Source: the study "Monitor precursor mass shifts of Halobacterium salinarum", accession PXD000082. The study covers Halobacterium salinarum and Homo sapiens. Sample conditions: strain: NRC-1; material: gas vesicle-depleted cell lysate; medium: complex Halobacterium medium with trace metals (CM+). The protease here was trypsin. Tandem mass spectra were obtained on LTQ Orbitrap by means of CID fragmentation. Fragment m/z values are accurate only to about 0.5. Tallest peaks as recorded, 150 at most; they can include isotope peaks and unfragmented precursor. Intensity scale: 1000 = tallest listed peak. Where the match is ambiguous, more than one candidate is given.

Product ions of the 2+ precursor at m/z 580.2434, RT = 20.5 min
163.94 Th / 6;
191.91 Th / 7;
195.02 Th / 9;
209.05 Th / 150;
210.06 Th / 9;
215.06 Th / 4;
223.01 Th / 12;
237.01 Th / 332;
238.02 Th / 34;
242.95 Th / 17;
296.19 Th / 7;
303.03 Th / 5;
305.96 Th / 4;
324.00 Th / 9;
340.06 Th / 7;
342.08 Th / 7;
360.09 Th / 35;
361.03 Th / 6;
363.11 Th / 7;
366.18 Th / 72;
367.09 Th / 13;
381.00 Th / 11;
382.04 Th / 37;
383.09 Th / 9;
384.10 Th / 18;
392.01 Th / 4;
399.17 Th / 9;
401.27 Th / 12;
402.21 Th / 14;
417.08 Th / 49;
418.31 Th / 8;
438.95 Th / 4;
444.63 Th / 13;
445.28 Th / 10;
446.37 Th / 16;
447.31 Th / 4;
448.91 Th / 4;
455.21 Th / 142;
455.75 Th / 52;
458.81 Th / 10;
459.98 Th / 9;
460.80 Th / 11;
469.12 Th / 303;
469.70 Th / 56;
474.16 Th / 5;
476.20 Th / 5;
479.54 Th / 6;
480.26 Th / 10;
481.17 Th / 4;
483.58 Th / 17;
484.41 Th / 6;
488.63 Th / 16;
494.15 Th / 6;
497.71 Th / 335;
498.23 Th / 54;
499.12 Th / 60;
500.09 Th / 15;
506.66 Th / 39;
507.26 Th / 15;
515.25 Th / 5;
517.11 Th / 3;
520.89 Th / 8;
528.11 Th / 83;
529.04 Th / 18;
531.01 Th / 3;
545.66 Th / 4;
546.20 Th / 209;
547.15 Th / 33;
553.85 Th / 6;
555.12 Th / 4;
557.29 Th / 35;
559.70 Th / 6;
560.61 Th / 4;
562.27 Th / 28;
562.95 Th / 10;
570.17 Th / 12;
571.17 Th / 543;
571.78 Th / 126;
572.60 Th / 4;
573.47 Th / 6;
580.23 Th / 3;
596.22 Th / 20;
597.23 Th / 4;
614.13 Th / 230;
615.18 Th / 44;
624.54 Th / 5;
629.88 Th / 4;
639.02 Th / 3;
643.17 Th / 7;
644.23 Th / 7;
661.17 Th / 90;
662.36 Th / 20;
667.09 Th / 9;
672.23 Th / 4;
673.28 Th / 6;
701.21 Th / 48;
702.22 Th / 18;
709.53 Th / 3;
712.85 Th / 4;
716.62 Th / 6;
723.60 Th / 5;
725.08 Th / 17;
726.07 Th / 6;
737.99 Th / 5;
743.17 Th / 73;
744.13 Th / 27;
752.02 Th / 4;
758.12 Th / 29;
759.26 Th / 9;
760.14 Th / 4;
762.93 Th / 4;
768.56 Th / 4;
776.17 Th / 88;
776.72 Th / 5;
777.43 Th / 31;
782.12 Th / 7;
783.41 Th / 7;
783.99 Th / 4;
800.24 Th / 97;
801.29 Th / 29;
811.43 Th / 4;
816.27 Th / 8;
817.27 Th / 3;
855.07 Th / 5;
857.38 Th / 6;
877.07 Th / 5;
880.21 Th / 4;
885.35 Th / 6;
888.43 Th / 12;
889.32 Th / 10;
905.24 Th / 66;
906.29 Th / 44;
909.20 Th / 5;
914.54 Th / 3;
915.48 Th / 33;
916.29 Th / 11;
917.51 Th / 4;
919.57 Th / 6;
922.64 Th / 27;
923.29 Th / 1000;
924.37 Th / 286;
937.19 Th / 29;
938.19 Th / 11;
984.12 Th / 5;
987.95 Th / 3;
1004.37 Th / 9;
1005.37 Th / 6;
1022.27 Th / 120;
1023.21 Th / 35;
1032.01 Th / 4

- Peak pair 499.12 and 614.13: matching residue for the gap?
  The residue matching the gap of 115.01 is aspartate (D), residue mass 115.03.

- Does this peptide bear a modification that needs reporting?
  None.

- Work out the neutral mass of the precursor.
  Using (m/z − 1.00728) × 2, the mass is 1158.472 Da.

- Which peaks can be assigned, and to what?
  360.09 y3, 417.08 y4, 546.20 y5, 661.17 y6, 776.17 y7, 923.29 y8, 1022.27 y9, 237.01 b2, 499.12 b4, 614.13 b5, 743.17 b6, 800.24 b7, 937.19 b8, 469.12 b8++, 497.71 b9++, 528.11 y5-H2O, 758.12 y7-H2O, 905.24 y8-H2O, 366.18 b3-H2O, 209.05 a2, 571.17 parent-H2O++, 361.03 y3 M+1, 367.09 b3-H2O M+1, 500.09 b4 M+1, 529.04 y5-H2O M+1, 547.15 y5 M+1, 615.18 b5 M+1, 662.36 y6 M+1, 744.13 b6 M+1, 759.26 y7-H2O M+1, 801.29 b7 M+1, 906.29 y8-H2O M+1, 924.37 y8 M+1, 938.19 b8 M+1, 1023.21 y9 M+1

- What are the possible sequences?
    HVFDDEGHGF: firm, 99%